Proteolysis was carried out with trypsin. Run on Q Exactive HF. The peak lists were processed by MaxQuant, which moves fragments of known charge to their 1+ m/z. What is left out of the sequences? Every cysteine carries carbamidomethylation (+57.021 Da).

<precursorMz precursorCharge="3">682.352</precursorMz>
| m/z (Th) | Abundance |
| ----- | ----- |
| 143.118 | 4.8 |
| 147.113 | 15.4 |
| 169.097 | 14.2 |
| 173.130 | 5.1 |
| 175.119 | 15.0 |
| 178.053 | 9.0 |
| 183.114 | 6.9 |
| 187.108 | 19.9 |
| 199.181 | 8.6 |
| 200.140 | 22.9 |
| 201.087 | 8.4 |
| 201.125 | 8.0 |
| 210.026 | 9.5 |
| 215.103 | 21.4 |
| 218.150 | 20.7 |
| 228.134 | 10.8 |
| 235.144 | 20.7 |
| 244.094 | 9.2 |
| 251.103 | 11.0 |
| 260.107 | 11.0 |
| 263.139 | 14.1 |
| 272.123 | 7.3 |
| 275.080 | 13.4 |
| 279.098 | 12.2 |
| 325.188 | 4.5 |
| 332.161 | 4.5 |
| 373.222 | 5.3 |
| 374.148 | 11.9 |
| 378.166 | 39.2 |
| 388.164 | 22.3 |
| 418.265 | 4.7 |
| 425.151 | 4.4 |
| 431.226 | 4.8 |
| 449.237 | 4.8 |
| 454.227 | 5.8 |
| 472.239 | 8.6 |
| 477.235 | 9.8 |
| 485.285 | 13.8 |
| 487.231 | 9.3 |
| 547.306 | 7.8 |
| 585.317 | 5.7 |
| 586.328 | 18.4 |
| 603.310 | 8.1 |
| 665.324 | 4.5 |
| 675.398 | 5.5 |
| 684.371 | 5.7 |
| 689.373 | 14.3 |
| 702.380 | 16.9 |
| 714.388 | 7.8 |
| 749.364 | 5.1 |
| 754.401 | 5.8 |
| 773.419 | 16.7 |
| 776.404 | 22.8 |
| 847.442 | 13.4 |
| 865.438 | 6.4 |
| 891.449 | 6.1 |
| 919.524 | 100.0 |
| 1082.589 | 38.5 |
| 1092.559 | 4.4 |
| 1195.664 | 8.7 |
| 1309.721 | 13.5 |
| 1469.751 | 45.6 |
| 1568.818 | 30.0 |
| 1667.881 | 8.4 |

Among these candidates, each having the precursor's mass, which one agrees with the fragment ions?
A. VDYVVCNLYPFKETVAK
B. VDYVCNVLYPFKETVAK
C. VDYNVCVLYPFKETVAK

A fits best. Matched b and y ions stand at 15 for A, 13 for B and 11 for C.

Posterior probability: 0.99
Marked peaks:
ion	m/z
y1	147.113
y2	218.150
y4	418.265
y5	547.306
y6	675.398
y8	919.524
y9	1082.589
y10	1195.664
y11	1309.721
y12	1469.751
y13	1568.818
y14	1667.881
b2	215.103
b3	378.166
b4	477.235
y2-H2O	200.140
y2-NH3	201.125
y13-NH3 2+	776.404
a2	187.108
a4	449.237
int(NL)	228.134
int(YV-CO)	235.144
int(DY-CO)	251.103
int(VC)	260.107
int(YV)	263.139
int(CN)	275.080
int(DY)	279.098
int(PFK)	373.222
int(VCN)	374.148
int(CNL)	388.164
int(VCNL)	487.231
int(PFKET)	603.310
int(PFKETV)	702.380